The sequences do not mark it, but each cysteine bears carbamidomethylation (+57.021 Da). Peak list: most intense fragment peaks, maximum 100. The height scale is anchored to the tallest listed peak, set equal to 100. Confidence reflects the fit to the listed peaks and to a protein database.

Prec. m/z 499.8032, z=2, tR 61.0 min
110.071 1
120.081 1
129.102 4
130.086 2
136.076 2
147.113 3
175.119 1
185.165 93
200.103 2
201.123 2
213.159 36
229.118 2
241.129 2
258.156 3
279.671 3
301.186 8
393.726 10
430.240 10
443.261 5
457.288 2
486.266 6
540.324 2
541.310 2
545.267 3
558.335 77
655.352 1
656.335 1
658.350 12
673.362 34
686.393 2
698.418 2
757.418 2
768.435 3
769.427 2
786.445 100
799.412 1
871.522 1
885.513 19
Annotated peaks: 129.102: y1-H2O, 130.086: y1-NH3, 147.113: y1, 185.165: a2, 201.123: int(LD-CO), 213.159: b2, 229.118: int(LD), 258.156: int(TR), 279.671: y5(2+), 301.186: y3, 393.726: y7(2+), 443.261: y8(2+), 457.288: y4, 486.266: int(LDTR), 540.324: y5-H2O, 541.310: y5-NH3, 558.335: y5, 655.352: y6-H2O, 656.335: y6-NH3, 673.362: y6, 698.418: b6, 768.435: y7-H2O, 786.445: y7, 885.513: y8
Call: IVLDTRPGK
ID confidence: 0.99
Other contenders: none
Elemental formula: C44H79N13O13 | Theoretical neutral mass: 997.5920 Da | Mass error: -0.2 ppm | Matched intensity: 91% | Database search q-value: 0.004

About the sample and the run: Sample conditions: organism: microbial mat metagenome (Epsilon- and Gammaproteobacteria); material: filamentous microbial biofilm; setting: shallow-water marine gas vent, about 3 m depth; extract: total protein, Laemmli buffer and urea, in-gel trypsin digest; method: label-free nanoLC-MS/MS, C18, Q Exactive HF, data-dependent acquisition. Enzymatic digestion was performed using trypsin.